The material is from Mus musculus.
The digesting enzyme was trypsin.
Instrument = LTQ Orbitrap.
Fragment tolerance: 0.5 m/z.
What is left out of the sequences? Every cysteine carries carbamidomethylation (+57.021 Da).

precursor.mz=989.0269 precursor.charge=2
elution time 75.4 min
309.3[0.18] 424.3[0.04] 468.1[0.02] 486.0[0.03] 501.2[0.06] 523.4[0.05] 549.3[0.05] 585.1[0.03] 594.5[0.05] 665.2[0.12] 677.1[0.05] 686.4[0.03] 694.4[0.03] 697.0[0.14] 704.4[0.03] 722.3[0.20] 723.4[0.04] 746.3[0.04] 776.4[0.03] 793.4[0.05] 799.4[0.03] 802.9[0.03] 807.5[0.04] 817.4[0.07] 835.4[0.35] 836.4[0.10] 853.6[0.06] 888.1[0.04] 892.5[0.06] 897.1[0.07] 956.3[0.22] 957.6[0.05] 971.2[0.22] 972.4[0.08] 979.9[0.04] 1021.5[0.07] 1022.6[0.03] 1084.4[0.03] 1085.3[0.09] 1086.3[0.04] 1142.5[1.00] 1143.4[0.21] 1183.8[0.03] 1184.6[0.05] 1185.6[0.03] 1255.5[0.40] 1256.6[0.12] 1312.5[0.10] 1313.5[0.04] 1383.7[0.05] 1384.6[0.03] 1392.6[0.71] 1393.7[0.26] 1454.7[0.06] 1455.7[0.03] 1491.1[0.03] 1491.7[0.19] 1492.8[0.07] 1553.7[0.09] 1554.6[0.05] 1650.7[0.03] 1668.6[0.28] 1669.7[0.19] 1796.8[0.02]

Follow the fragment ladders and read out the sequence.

The neutral mass calculated from the precursor m/z 989.0269 and charge 2+ is 1976.039 Da.

y ladder from the C-terminus, baseline water + proton = 19.018:
y(n) 309.3: +290.3 = an unread stretch
y(n) 424.3: +115.0 = D
y(n) 523.4: +99.1 = V
y(n) 665.2: +141.8 = maybe A + A
y(n) 793.4: +128.2 = K/Q
y(n) 956.3: +162.9 = Y
y(n) 1085.3: +129.0 = E
y(n) 1142.5: +57.2 = G
y(n) 1255.5: +113.0 = L/I
y(n) 1392.6: +137.1 = H
y(n) 1491.7: +99.1 = V
Final y -> MH+: 485.3 = an unread stretch

b ions: N-terminus first, starting mass one proton (1.007):
b(n) 585.1: +584.1 = an unread stretch
b(n) 722.3: +137.2 = H
b(n) 835.4: +113.1 = L/I
b(n) 892.5: +57.1 = G
b(n) 1021.5: +129.0 = E
b(n) 1184.6: +163.1 = Y
b(n) 1312.5: +127.9 = K/Q
b(n) 1383.7: +71.2 = A
b(n) 1454.7: +71.0 = A
b(n) 1553.7: +99.0 = V
b(n) 1668.6: +114.9 = D
b(n) 1796.8: +128.2 = possibly K/Q, or A + G (order not shown)
Subtract the last b ion from the whole peptide (MH+, less water): 162.2 = an unread stretch

That gives [485.3]VHLGEY(K/Q)AAVD[128.2][162.2]; these steps do not settle the rest. Read L as L or I.

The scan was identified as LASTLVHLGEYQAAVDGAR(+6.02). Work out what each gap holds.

LASTL accounts for the 485.3 gap (calc. 485.285).
GA accounts for the 128.2 gap (calc. 128.059).
R(+6.02) accounts for the 162.2 gap (calc. 162.121).
Peptide mass: 1976.042 Da (calculated).

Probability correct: 0.99
Peaks accounted for:
309.3	y3
424.3	y4
523.4	y5
665.2	y7
793.4	y8
956.3	y9
1085.3	y10
1142.5	y11
1255.5	y12
1392.6	y13
697.0	y13^2
1491.7	y14
746.3	y14^2
802.9	y15^2
853.6	y16^2
897.1	y17^2
585.1	b6
722.3	b7
835.4	b8
892.5	b9
1021.5	b10
1184.6	b11
1312.5	b12
1383.7	b13
1454.7	b14
1553.7	b15
1668.6	b16
1796.8	b18
468.1	b5-H2O
704.4	b7-H2O
817.4	b8-H2O
1650.7	b16-H2O
694.4	a7
807.5	a8
979.9	precursor-H2O^2
723.4	b7 M+1
836.4	b8 M+1
1022.6	b10 M+1
1086.3	y10 M+1
1143.4	y11 M+1
1185.6	b11 M+1
1256.6	y12 M+1
1313.5	b12 M+1
1384.6	b13 M+1
1393.7	y13 M+1
1455.7	b14 M+1
1492.8	y14 M+1
1554.6	b15 M+1
1669.7	b16 M+1